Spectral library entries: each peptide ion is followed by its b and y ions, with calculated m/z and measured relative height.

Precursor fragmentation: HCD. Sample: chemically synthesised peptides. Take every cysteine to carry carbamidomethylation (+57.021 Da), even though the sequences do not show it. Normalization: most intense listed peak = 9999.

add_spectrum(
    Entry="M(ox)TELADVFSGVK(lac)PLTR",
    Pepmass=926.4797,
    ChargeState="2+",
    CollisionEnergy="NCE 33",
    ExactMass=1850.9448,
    mz=np.array([175.119, 249.090, 276.167, 378.133, 486.303, 491.217, 562.254, 677.281, 686.420, 785.488, 842.509, 929.541, 1076.610, 1175.678, 1290.705, 1361.742, 1474.826]),
    height=np.array([5400, 7045, 774, 4704, 6825, 1422, 835, 942, 2912, 575, 4045, 6035, 9999, 4226, 6513, 5654, 2478]),
    label=["y1", "b2", "y2", "b3", "y4", "b4", "b5", "b6", "y5", "y6", "y7", "y8", "y9", "y10", "y11", "y12", "y13"]
)

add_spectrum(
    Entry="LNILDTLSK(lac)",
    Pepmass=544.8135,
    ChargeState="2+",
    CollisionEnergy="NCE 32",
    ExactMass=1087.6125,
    mz=np.array([228.134, 306.166, 341.218, 374.708, 419.250, 431.250, 520.298, 569.329, 635.325, 670.377, 748.409, 861.493, 975.536]),
    height=np.array([9999, 1276, 1514, 66, 773, 147, 2037, 24, 4707, 172, 3637, 3757, 3112]),
    label=["b2", "y2", "b3", "y6++", "y3", "y7++", "y4", "b5", "y5", "b6", "y6", "y7", "y8"]
)

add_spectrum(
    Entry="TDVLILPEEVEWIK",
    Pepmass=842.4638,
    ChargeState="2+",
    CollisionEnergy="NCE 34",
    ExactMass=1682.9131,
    mz=np.array([147.113, 217.082, 260.197, 316.150, 429.234, 446.276, 515.266, 542.318, 575.319, 674.387, 803.430, 932.472, 1029.525, 1142.609, 1255.693, 1368.777]),
    height=np.array([677, 3330, 544, 9999, 5512, 1798, 334, 1736, 1628, 651, 496, 304, 7143, 3801, 1444, 596]),
    label=["y1", "b2", "y2", "b3", "b4", "y3", "y8++", "b5", "y4", "y5", "y6", "y7", "y8", "y9", "y10", "y11"]
)

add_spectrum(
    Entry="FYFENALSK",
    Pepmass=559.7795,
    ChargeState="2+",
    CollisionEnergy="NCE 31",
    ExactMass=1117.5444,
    mz=np.array([147.113, 234.145, 311.139, 347.229, 404.714, 418.266, 458.207, 486.245, 532.309, 587.250, 661.352, 701.293, 772.330, 808.420, 971.483]),
    height=np.array([997, 2788, 3044, 1434, 359, 805, 154, 413, 2018, 65, 2761, 48, 59, 9999, 1805]),
    label=["y1", "y2", "b2", "y3", "y7++", "y4", "b3", "y8++", "y5", "b4", "y6", "b5", "b6", "y7", "y8"]
)